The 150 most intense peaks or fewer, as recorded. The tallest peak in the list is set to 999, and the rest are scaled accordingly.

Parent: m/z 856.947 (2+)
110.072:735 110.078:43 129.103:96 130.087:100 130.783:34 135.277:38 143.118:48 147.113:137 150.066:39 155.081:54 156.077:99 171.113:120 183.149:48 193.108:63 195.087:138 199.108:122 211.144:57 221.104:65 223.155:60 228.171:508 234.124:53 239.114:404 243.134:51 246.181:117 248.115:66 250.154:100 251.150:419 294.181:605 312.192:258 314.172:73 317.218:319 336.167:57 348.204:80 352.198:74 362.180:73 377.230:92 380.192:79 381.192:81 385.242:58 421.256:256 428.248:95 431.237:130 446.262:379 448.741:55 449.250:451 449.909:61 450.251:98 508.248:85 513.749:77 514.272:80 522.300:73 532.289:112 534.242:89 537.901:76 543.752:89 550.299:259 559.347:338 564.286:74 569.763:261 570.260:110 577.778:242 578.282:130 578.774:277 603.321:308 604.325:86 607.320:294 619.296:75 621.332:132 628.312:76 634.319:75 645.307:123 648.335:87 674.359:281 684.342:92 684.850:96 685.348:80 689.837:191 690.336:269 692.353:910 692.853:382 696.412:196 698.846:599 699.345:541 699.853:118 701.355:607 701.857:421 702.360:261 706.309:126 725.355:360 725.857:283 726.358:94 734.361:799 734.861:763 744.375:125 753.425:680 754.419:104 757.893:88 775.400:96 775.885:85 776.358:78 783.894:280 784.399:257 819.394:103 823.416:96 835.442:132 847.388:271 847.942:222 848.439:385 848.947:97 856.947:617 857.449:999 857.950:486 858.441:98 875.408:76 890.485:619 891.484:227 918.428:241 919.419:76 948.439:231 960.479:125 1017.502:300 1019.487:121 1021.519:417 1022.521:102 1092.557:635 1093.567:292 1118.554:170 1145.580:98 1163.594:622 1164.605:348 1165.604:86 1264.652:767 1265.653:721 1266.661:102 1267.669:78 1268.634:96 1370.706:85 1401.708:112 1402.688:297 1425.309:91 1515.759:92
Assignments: 110.072 [imm H]; 129.103 [y1-H2O]; 130.087 [y1-NH3]; 147.113 [y1]; 171.113 [a2]; 183.149 [int PL-CO]; 195.087 [int HG]; 199.108 [b2]; 211.144 [int PL]; 221.104 [int HT-H2O]; 223.155 [int LH-CO]; 228.171 [y2-H2O]; 239.114 [int HT]; 243.134 [int LE]; 246.181 [y2]; 251.150 [int LH]; 294.181 [b3-H2O]; 312.192 [b3]; 314.172 [int LEA]; 317.218 [y3]; 348.204 [int PLH]; 352.198 [int LHT]; 362.180 [int HLE-H2O]; 380.192 [int HLE]; 421.256 [a4]; 428.248 [y4-H2O]; 431.237 [b4-H2O]; 446.262 [y4]; 449.250 [b4]; 450.251 [b4 iso1]; 522.300 [a5]; 532.289 [b5-H2O]; 550.299 [b5]; 559.347 [y5]; 577.778 [b11++]; 578.282 [b11++ iso1]; 603.321 [b6-H2O]; 604.325 [b6-H2O iso1]; 621.332 [b6]; 634.319 [b12++]; 674.359 [b7-H2O]; 689.837 [b13-H2O++]; 690.336 [b13-H2O++ iso1]; 692.353 [y13-H2O++]; 692.853 [y13-H2O++ iso1]; 696.412 [y6]; 698.846 [b13++]; 699.345 [b13++ iso1]; 699.853 [b13++ iso2]; 701.355 [y13++]; 701.857 [y13++ iso1]; 702.360 [y13++ iso2]; 725.355 [b14-H2O++]; 725.857 [b14-H2O++ iso1]; 726.358 [b14-H2O++ iso2]; 734.361 [b14++]; 734.861 [b14++ iso1]; 753.425 [y7]; 757.893 [y14++]; 783.894 [b15++]; 784.399 [b15++ iso1]; 823.416 [b8]; 847.942 [precursor-H2O++]; 848.439 [precursor-NH3++]; 848.947 [precursor-NH3++ iso1]; 856.947 [precursor++]; 857.449 [precursor++ iso1]; 857.950 [precursor++ iso2]; 890.485 [y8]; 891.484 [y8 iso1]; 960.479 [b9]; 1017.502 [b10]; 1021.519 [y9]; 1022.521 [y9 iso1]; 1092.557 [y10]; 1093.567 [y10 iso1]; 1145.580 [y11-H2O]; 1163.594 [y11]; 1164.605 [y11 iso1]; 1165.604 [y11 iso2]; 1264.652 [y12]; 1265.653 [y12 iso1]; 1266.661 [y12 iso2]; 1267.669 [y12 iso3]; 1401.708 [y13]
Candidate: TPLHTAAMHGHLEAVK
Estimated probability: 99%
Runners-up: n/a
Mods: none | Formula: C75H121N23O21S | Monoisotopic mass: 1711.8828 Da | Explained intensity: 81% | Backbone bonds with an ion: 14 of 15 | Protein: Ankyrin repeat domain-containing protein 16 (ANKRD16, Q6P6B7) | Position in protein: 173-188 | Species: Homo sapiens | Observed mass: 1711.879 Da

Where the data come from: The sample is from Homo sapiens. Proteolysis was carried out with trypsin. The technique used to fragment the peptides was HCD.